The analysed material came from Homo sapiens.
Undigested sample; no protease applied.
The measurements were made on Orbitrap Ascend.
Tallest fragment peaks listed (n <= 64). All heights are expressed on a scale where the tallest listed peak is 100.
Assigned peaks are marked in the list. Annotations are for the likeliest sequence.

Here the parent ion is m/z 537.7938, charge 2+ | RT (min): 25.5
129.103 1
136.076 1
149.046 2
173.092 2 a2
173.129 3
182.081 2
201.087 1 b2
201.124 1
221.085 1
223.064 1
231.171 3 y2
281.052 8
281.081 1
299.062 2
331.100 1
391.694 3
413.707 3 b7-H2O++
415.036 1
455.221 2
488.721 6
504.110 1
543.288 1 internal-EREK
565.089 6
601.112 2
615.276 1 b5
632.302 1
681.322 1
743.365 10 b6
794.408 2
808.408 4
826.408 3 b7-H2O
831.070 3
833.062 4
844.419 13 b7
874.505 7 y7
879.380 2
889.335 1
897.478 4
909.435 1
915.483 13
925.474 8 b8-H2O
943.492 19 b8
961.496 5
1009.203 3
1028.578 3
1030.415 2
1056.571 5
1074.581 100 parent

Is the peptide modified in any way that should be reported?
No modification to report.

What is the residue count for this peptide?
The peptide has 9 residues.

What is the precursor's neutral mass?
The expression (m/z − 1.00728) × 2 evaluates to 1073.573 Da.

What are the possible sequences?
AEEREKTVL, probability 99%

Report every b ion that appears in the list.
b2, b5, b6, b7 and b8.